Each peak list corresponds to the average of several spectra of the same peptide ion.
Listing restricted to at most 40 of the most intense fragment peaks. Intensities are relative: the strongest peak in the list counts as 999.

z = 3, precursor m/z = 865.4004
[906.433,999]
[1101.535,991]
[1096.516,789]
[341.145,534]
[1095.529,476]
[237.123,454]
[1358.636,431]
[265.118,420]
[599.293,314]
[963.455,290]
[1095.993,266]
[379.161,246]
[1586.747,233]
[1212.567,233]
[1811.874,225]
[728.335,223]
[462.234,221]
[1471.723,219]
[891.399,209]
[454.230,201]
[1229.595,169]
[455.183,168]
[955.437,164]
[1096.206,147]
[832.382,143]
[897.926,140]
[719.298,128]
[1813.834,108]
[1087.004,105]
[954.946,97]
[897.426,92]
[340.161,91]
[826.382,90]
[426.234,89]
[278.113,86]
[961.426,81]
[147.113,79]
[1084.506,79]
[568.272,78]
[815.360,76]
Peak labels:
147.11  y1
237.12  internal TY-CO
265.12  internal TY
278.11  internal YN
340.16  internal NPQ
341.15  internal PQD
379.16  internal TYN
454.23  internal PQDI
455.18  internal NPQD
462.23  y3
599.29  y4
728.34  y5
826.38  internal PLYEHW
891.40  y6
897.43  y14-H2O++
897.93  y14-NH3++
906.43  y14++
954.95  y15-NH3++
955.44  y15-NH3++ isotope
963.46  y15++
1084.51  y8-NH3
1087.00  y17-NH3++
1101.54  y8
1212.57  y9-NH3
1229.60  y9
1358.64  y10
1471.72  y11
1586.75  y12
1811.87  y14
Sequences that fit:
1) M[Oxidation]EKTYNPQDIEQPLYEHWEK (prob. 99%)
Modified residues: oxidation on M1; Chemical formula: C116H168N28O38S; Calculated monoisotopic mass: 2593.1795 Da; Bonds covered: 12 of 19; Organism: Escherichia coli; Stretches of unproven order: M1-Y5, P7-Q8, P13-L14, W18-E19

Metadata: Sampled organism(s): Escherichia coli. The peptide ions were fragmented by HCD.